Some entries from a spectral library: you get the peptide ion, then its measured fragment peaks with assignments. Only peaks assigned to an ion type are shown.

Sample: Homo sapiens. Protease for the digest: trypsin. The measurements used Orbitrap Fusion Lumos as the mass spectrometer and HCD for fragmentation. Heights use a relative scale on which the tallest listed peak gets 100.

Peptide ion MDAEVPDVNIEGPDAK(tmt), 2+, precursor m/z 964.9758
[
187.071 / 7 [DA internal]
201.087 / 8 [AE internal]
213.087 / 20 [PD internal]
230.169 / 24 [intact tag]
247.074 / 39 [b_2]
312.156 / 17 [VPD internal]
316.115 / 19 [DAE internal]
318.112 / 32 [b_3]
376.277 / 20 [y_1]
415.183 / 13 [DAEV internal]
419.162 / 12 [a_4]
426.198 / 30 [PDVN internal]
447.154 / 31 [b_4]
447.314 / 67 [y_2]
539.286 / 9 [PDVNI internal]
659.392 / 40 [y_4]
716.414 / 100 [y_5]
827.449 / 17 [y_6-H2O]
845.456 / 66 [y_6]
958.542 / 33 [y_7]
1072.580 / 32 [y_8]
1383.725 / 78 [y_11]
]
P(correct): 99%

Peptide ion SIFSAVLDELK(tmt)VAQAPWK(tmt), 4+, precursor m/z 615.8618
[
120.081 / 21 [imm F]
143.118 / 4 [AV-CO internal]
171.113 / 3 [AV internal]
173.129 / 85 [a_2]
200.103 / 7 [AQ internal]
201.124 / 16 [b_2]
207.113 / 3 [FS-CO internal]
217.098 / 10 [FS-H2O internal]
229.119 / 3 [LD internal]
230.171 / 29 [intact tag]
235.108 / 3 [FS internal]
256.145 / 6 [PW-CO internal]
258.145 / 6 [SAV internal]
271.140 / 3 [AQA internal]
284.140 / 4 [PW internal]
288.135 / 18 [FSA-H2O internal]
306.146 / 6 [FSA internal]
330.208 / 44 [y_3++]
348.192 / 6 [b_3]
365.728 / 4 [y_4++]
376.277 / 48 [y_1]
405.216 / 6 [FSAV internal]
457.335 / 5 [K(tmt)V internal]
471.351 / 6 [LK(tmt) internal]
488.251 / 9 [b_5-H2O]
506.263 / 3 [b_5]
528.374 / 3 [K(tmt)VA internal]
562.356 / 48 [y_2]
587.320 / 4 [b_6-H2O]
600.392 / 8 [ELK(tmt) internal]
605.330 / 4 [b_6]
656.428 / 5 [K(tmt)VAQ internal]
659.409 / 100 [y_3]
693.438 / 6 [y_8++]
699.466 / 4 [ELK(tmt)V internal]
715.419 / 18 [DELK(tmt) internal]
730.445 / 24 [y_4]
841.481 / 6 [y_5-NH3]
858.503 / 10 [y_5]
872.013 / 7 [y_11++]
928.565 / 13 [y_12++]
929.547 / 11 [y_6]
]
P(correct): 99%